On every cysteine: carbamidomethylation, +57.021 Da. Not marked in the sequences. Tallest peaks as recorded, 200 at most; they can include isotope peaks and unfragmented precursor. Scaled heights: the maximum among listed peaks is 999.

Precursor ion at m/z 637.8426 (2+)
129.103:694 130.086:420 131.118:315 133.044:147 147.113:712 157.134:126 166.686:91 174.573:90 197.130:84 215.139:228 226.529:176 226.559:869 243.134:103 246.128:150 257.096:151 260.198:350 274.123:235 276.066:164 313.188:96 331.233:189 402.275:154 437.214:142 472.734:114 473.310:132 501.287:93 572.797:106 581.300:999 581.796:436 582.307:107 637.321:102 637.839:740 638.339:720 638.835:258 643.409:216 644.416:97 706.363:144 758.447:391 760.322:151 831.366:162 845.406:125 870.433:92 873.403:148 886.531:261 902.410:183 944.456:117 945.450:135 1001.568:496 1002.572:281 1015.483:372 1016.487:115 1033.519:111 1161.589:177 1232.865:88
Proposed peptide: ICDKDAVAAALK
How sure: confident, 99%
Theoretical neutral mass: 1273.6700 Da
Intensity explained: 60%
Bonds covered: 10 of 11
Annotation: 129.103: y1-H2O, 130.086: y1-NH3, 133.044: immonium C(cam), 147.113: y1, 246.128: a2, 260.198: y2, 274.123: b2, 276.066: CD internal, 313.188: AVAA internal, 331.233: y3, 402.275: y4, 437.214: b8^2+, 472.734: b9^2+, 473.310: y5, 501.287: y10^2+, 572.797: y11-NH3^2+, 581.300: y11^2+, 581.796: y11^2+ 13C, 643.409: y7, 644.416: y7 13C, 758.447: y8, 873.403: b8, 886.531: y9, 944.456: b9, 1001.568: y10, 1002.572: y10 13C, 1015.483: b10, 1016.487: b10 13C, 1161.589: y11

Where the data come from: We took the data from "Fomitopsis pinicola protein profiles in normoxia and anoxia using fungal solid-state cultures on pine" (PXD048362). Sample from Fomitopsis pinicola. Protease used: trypsin. The peptides were measured on Orbitrap Exploris 480.